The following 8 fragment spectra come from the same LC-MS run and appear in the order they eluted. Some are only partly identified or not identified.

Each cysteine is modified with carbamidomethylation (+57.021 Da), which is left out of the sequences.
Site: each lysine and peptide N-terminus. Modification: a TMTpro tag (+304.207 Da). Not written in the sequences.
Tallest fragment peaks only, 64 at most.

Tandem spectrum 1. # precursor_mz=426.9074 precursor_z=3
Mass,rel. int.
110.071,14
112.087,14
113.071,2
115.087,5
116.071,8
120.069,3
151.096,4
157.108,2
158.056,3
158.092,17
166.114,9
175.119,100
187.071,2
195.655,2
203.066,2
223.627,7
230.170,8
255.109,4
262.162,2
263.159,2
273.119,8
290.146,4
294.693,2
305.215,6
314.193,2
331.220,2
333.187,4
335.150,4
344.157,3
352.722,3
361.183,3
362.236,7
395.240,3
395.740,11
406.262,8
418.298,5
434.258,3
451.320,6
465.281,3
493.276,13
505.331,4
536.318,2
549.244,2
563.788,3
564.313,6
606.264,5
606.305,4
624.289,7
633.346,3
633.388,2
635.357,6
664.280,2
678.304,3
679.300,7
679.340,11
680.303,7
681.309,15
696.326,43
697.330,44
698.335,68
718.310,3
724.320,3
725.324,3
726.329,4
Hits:
#1 RSPSVDSAR (40%)
#2 another sequence or form (60%)
Ion assignments: 175.12 (y1); 333.19 (y3); 157.11 (y1-H2O); 158.09 (y1-NH3); 314.19 (b3-H2O^2+); 112.09 (R-NH3 immonium); 305.22 (whole tag)

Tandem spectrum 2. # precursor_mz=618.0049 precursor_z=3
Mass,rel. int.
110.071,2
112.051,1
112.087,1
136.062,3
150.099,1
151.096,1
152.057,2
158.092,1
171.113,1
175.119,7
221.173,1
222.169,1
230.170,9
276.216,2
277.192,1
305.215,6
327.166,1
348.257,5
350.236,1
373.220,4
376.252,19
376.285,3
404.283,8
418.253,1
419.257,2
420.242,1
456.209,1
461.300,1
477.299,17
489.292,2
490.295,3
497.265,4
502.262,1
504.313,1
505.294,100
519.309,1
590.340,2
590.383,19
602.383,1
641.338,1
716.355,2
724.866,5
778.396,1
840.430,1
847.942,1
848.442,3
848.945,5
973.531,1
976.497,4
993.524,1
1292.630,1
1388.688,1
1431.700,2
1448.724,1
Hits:
#1 VPTQEPTHREPTR (99%)
Mods: only the fixed ones | Elemental formula: C73[13C]7H131N23[15N]2O25 | Precursor mass error: +0.3 ppm | Backbone bonds with an ion: 6 of 12
Ion assignments: 175.12 (y1); 373.22 (y3); 502.26 (y4); 993.52 (y8); 497.27 (y8^2+); 1448.72 (y12); 724.87 (y12^2+); 404.28 (b1); 602.38 (b3); 158.09 (y1-NH3); 641.34 (y5-NH3); 778.40 (y6-NH3); 976.50 (y8-NH3); 1431.70 (y12-NH3); 716.36 (y12-NH3^2+); 376.29 (a1); 110.07 (H immonium); 112.09 (R-NH3 immonium); 305.22 (whole tag)

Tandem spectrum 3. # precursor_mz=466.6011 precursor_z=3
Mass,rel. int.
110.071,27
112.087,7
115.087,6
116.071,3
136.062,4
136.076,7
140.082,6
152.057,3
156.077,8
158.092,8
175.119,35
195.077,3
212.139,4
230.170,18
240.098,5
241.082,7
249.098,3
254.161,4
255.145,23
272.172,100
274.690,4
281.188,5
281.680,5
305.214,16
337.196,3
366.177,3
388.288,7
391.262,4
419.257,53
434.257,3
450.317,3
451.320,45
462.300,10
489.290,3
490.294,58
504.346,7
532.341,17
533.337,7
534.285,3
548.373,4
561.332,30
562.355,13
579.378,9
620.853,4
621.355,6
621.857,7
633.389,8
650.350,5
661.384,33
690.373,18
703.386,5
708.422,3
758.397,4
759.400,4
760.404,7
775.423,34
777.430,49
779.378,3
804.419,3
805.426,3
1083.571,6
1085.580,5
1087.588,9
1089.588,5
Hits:
#1 NAAEEQK (99%)
Mods: only the fixed ones | Elemental formula: C47[13C]14H102N12[15N]4O20 | Precursor mass error: +0.5 ppm | Backbone bonds with an ion: 6 of 6
Ion assignments: 451.32 (y1); 579.38 (y2); 708.42 (y3); 419.26 (b1); 490.29 (b2); 561.33 (b3); 690.37 (b4); 562.36 (y2-NH3); 281.68 (y2-NH3^2+); 391.26 (a1); 462.30 (a2); 533.34 (a3); 305.21 (whole tag)

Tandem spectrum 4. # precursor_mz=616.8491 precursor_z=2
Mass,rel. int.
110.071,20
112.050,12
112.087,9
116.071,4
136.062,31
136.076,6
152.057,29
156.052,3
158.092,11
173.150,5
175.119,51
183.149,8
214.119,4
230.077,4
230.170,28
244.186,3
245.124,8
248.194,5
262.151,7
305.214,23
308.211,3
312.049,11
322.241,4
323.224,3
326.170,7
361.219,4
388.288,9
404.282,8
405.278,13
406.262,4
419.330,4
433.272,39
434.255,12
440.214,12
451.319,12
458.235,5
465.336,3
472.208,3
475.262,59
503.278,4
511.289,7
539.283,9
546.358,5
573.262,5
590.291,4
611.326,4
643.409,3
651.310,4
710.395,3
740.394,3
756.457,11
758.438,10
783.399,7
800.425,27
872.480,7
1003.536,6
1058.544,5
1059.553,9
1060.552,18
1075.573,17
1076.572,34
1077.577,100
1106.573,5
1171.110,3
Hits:
#1 QPIDNVSR (99%)
Mods: only the fixed ones | Elemental formula: C46[13C]7H90N14[15N]2O17 | Precursor mass error: -0.7 ppm | Backbone bonds with an ion: 6 of 7
Ion assignments: 175.12 (y1); 262.15 (y2); 361.22 (y3); 475.26 (y4); 590.29 (y5); 800.43 (y7); 433.27 (b1); 643.41 (b3); 758.44 (b4); 872.48 (b5); 158.09 (y1-NH3); 245.12 (y2-NH3); 458.24 (y4-NH3); 573.26 (y5-NH3); 783.40 (y7-NH3); 405.28 (a1); 326.17 (PID internal); 440.21 (PIDN internal); 539.28 (PIDNV internal); 112.09 (R-NH3 immonium); 305.21 (whole tag)

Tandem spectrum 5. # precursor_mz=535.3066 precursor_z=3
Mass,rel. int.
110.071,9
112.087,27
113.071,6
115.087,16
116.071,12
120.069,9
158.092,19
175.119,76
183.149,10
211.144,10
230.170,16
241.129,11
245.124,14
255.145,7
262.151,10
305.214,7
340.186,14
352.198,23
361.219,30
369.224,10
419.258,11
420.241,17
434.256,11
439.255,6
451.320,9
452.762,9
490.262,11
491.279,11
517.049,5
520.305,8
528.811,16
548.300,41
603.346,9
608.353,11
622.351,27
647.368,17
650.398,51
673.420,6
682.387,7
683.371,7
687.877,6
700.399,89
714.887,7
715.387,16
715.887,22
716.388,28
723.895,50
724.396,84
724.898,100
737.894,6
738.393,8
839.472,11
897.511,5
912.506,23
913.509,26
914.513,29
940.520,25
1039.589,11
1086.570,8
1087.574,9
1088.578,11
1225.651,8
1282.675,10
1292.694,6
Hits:
#1 GGEVTRPLEVSR (99%)
Mods: only the fixed ones | Elemental formula: C62[13C]7H119N19[15N]2O22 | Precursor mass error: -2.1 ppm | Backbone bonds with an ion: 9 of 11
Ion assignments: 175.12 (y1); 262.15 (y2); 361.22 (y3); 490.26 (y4); 603.35 (y5); 700.40 (y6); 528.81 (y9^2+); 419.26 (b2); 548.30 (b3); 647.37 (b4); 452.76 (b6^2+); 622.35 (b9^2+); 158.09 (y1-NH3); 245.12 (y2-NH3); 682.39 (y6-H2O); 683.37 (y6-NH3); 839.47 (y7-NH3); 420.24 (y7-NH3^2+); 940.52 (y8-NH3); 1039.59 (y9-NH3); 1225.65 (y11-NH3); 520.31 (a3); 340.19 (PLE internal); 439.26 (PLEV internal); 112.09 (R-NH3 immonium); 305.21 (whole tag)

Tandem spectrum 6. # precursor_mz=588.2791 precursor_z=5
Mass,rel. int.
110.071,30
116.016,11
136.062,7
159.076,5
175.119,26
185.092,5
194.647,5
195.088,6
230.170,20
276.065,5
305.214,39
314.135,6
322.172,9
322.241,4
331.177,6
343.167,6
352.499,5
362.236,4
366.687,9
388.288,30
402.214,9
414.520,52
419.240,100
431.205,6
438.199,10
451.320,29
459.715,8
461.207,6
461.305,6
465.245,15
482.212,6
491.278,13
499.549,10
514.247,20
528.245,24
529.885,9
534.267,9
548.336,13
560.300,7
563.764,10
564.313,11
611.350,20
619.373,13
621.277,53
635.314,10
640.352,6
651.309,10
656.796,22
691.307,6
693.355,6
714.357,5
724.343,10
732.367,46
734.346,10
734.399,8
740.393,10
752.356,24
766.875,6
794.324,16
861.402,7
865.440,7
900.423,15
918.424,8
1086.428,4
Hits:
#1 CVCHGHADACDAKDPTDPFR (99%)
Mods: only the fixed ones | Elemental formula: C110[13C]14H191N33[15N]4O39S3 | Precursor mass error: -0.7 ppm | Backbone bonds with an ion: 16 of 19
Ion assignments: 175.12 (y1); 419.24 (y3); 534.27 (y4); 635.31 (y5); 732.37 (y6); 366.69 (y6^2+); 640.35 (y8^2+); 465.25 (b1); 564.31 (b2); 724.34 (b3); 861.40 (b4); 431.21 (b4^2+); 918.42 (b5); 459.72 (b5^2+); 528.25 (b6^2+); 352.50 (b6^3+); 563.76 (b7^2+); 621.28 (b8^2+); 414.52 (b8^3+); 656.80 (b9^2+); 438.20 (b9^3+); 794.32 (b11^2+); 529.89 (b11^3+); 402.21 (y3-NH3); 714.36 (y6-H2O); 195.09 (HG internal); 276.07 (CD internal); 314.14 (DPT internal); 548.34 (KD internal); 619.37 (DAK internal); 734.40 (DAKD internal); 110.07 (H immonium); 305.21 (whole tag)

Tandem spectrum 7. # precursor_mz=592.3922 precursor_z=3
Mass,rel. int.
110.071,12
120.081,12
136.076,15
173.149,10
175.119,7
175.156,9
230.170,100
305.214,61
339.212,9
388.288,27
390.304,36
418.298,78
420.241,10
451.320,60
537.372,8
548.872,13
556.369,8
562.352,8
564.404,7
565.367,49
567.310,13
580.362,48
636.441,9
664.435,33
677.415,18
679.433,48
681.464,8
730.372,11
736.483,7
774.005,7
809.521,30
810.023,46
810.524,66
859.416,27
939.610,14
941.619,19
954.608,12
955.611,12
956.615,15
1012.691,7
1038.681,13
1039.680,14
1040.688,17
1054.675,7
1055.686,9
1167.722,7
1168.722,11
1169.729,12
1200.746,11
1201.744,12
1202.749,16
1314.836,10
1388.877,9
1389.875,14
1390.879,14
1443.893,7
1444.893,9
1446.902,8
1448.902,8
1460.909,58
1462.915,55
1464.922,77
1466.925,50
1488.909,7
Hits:
#1 LFVKVEK (99%)
Mods: only the fixed ones | Elemental formula: C66[13C]21H146N12[15N]6O19 | Precursor mass error: +0.5 ppm | Backbone bonds with an ion: 6 of 6
Ion assignments: 451.32 (y1); 580.36 (y2); 679.43 (y3); 556.37 (y4^2+); 418.30 (b1); 565.37 (b2); 664.44 (b3); 548.87 (b4^2+); 562.35 (y2-H2O); 390.30 (a1); 537.37 (a2); 636.44 (a3); 120.08 (F immonium); 305.21 (whole tag)

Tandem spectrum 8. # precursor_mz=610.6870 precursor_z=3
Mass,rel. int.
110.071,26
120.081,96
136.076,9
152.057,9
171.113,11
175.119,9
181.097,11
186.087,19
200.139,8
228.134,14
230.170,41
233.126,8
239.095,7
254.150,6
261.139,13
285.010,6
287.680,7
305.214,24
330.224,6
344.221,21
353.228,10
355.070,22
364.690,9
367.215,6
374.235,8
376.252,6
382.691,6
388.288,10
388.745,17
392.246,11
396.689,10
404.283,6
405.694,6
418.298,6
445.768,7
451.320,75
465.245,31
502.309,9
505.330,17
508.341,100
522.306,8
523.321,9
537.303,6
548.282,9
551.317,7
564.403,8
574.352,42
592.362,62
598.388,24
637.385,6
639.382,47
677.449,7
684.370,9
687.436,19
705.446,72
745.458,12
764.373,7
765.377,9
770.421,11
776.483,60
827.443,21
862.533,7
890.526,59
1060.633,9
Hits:
#1 SLSLANLGMMGK (99%)
Mods: only the fixed ones | Elemental formula: C67[13C]14H142N16[15N]4O22S2 | Precursor mass error: -0.5 ppm | Backbone bonds with an ion: 11 of 11
Ion assignments: 451.32 (y1); 508.34 (y2); 639.38 (y3); 770.42 (y4); 827.44 (y5); 392.25 (b1); 505.33 (b2); 592.36 (b3); 705.45 (b4); 776.48 (b5); 890.53 (b6); 1060.63 (b8); 574.35 (b3-H2O); 687.44 (b4-H2O); 677.45 (a4); 862.53 (a6); 171.11 (LG internal); 186.09 (AN internal); 200.14 (NL-CO internal); 228.13 (NL internal); 305.21 (whole tag)

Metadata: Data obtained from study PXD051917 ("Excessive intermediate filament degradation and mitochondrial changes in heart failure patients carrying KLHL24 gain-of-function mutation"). The material is from Homo sapiens. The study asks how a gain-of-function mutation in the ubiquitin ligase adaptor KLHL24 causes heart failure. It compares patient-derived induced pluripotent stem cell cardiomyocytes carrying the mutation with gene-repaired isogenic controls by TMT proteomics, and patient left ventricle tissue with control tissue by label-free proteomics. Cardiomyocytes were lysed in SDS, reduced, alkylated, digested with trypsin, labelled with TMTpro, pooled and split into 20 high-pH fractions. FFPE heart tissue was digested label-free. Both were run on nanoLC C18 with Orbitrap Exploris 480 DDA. Protein cleavage by trypsin. Instrument and fragmentation method: Orbitrap Exploris 480, HCD.